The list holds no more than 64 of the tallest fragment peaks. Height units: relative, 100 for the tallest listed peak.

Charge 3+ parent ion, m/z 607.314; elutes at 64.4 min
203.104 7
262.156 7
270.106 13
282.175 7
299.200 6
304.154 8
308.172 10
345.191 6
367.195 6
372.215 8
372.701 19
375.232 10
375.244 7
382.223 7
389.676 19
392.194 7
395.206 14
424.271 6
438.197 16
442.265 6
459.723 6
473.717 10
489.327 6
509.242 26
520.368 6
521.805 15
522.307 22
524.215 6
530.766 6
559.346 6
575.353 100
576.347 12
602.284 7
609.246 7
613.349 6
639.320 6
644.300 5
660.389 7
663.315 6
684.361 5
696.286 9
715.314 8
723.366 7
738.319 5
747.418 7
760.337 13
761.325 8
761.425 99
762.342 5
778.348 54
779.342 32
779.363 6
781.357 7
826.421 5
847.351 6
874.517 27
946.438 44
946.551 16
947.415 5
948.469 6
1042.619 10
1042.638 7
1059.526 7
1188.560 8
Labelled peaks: 262.156 -> y2, 375.232 -> y3, 575.353 -> y5, 761.425 -> y6, 874.517 -> y7, 1042.619 -> y9, 521.805 -> y9^2+, 308.172 -> b3, 395.206 -> b4, 509.242 -> b5, 663.315 -> b7, 778.348 -> b8, 389.676 -> b8^2+, 438.197 -> b9^2+, 946.438 -> b10, 473.717 -> b10^2+, 1059.526 -> b11, 723.366 -> b14^2+, 372.215 -> y6-18^2+, 372.701 -> y6-17^2+, 760.337 -> b8-18, 761.325 -> b8-17, 270.106 -> int. PGD
Ranking:
1. AVHSNPGDPALWSLLSR [almost certain, 99%]
Modifications: none; Elemental formula: C81H126N24O24; Theoretical neutral mass: 1818.9377 Da; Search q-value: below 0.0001; From protein: Superkiller complex protein 3 (SKIC3, Q6PGP7); Residues: 1185-1201; Observed mass: 1818.920 Da

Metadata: Sample organism: Homo sapiens. Sample details: material: esophagogastric junction tissue. Proteins were digested with trypsin. Mass spectrometer: autoflex.